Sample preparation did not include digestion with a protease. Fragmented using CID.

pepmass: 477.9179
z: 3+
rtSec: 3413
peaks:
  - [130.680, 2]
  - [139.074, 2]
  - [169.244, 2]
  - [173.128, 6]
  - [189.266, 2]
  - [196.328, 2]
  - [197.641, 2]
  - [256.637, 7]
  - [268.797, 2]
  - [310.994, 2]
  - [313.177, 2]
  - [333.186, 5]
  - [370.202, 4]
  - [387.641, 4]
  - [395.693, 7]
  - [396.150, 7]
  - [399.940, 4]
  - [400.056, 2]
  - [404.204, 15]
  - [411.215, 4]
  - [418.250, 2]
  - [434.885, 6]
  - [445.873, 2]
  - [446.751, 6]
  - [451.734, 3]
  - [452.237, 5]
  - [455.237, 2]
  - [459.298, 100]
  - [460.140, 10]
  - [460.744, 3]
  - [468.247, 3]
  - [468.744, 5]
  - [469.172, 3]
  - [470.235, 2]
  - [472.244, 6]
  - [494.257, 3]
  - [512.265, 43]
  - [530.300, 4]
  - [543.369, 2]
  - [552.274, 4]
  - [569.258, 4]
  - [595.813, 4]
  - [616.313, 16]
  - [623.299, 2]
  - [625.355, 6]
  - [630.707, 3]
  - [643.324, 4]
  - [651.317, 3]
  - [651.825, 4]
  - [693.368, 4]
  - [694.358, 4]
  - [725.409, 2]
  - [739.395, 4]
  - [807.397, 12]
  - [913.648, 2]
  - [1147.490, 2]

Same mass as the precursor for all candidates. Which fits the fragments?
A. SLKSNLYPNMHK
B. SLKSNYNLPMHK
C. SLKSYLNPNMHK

Option B. The number of matched b and y ions is 5 for A, 15 for B and 3 for C.

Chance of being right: 99%
Peak assignments:
173.13: a(2)
256.64: y(4) 2+
313.18: y(5) 2+
370.20: y(6) 2+
395.69: b(7)-NH3 2+
404.20: b(7) 2+
411.22: y(10) 3+
451.73: y(7) 2+
452.24: b(8)-NH3 2+
460.74: b(8) 2+
472.24: p-NH3 3+
494.26: y(4)-H2O
512.27: y(4)
530.30: b(5)
552.27: y(9) 2+
616.31: y(10) 2+
625.36: y(5)
643.32: b(11) 2+
693.37: b(6)
739.40: y(6)
807.40: b(7)